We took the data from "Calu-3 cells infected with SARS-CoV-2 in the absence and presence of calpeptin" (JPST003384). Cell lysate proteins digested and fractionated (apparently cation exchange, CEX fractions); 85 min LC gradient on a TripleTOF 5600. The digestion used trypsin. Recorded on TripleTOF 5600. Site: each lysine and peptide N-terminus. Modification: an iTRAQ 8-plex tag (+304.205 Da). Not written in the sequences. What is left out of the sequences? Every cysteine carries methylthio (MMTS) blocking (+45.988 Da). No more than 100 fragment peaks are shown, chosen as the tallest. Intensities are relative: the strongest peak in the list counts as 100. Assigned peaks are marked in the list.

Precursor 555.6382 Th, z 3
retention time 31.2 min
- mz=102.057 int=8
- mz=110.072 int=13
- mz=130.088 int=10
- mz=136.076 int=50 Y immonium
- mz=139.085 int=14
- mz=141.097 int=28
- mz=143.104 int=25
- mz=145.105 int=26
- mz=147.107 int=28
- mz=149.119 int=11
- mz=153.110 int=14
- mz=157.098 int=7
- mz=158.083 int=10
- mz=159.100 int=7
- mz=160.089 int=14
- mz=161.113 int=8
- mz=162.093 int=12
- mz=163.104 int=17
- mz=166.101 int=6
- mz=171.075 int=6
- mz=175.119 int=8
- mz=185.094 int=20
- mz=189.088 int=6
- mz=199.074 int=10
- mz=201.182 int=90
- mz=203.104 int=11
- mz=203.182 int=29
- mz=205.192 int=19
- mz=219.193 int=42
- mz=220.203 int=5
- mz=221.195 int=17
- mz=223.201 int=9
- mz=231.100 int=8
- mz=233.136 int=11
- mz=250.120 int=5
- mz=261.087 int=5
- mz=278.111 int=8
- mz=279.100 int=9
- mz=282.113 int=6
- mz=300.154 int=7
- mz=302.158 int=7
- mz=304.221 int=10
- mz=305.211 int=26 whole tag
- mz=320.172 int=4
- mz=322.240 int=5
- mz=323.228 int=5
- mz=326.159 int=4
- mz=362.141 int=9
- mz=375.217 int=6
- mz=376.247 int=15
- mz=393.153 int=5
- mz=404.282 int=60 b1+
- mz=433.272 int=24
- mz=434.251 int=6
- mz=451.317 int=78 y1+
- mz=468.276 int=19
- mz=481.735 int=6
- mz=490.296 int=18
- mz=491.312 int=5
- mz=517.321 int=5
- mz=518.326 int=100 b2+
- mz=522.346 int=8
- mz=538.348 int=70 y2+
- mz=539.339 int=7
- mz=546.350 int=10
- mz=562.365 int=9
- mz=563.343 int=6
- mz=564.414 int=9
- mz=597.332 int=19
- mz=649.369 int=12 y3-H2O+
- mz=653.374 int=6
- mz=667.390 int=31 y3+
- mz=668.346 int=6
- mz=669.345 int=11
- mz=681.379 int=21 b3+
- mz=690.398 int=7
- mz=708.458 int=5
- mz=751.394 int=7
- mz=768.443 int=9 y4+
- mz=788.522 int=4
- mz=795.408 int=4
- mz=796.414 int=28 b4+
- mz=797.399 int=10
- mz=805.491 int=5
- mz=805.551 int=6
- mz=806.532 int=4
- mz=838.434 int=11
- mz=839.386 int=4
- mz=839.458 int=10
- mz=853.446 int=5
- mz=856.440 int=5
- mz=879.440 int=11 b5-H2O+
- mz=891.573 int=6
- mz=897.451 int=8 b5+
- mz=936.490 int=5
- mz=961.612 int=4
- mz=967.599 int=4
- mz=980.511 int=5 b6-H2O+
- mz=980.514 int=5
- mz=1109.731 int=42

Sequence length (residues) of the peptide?
The peptide has 9 residues.

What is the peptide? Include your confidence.
VNYDTTESK
Confidence in the match: confident

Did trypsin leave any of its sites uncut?
The peptide contains none.

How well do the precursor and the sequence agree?
Using the theoretical m/z of 555.6366, one obtains an error of +3.0 ppm.

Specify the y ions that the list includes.
y1, y2, y3 and y4.